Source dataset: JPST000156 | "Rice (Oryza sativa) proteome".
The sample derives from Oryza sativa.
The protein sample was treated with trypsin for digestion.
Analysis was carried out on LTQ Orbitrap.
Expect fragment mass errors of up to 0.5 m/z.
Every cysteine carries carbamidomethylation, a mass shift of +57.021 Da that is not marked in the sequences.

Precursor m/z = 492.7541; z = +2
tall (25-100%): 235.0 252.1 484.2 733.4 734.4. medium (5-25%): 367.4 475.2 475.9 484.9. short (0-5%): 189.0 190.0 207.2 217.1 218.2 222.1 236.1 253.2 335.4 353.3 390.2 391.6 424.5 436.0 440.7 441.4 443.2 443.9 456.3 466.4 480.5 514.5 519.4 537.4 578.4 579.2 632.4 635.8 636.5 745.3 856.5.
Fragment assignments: y3 = 390.2 | y4 = 537.4 | y5 = 636.5 | y6 = 733.4 | y6++ = 367.4 | y7++ = 436.0 | b2 = 252.1 | y4-H2O = 519.4 | b2-NH3 = 235.0 | parent-H2O++ = 484.2 | y6 isotope = 734.4
Best match: NHPVFQSR
Posterior probability: 0.99
Elemental formula: C43H65N15O12
Calculated monoisotopic mass: 983.4937 Da
Mass error: -0.1 ppm
Matched intensity: 74%
Bonds covered: 5 of 7
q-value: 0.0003
Precursor neutral mass: 983.494 Da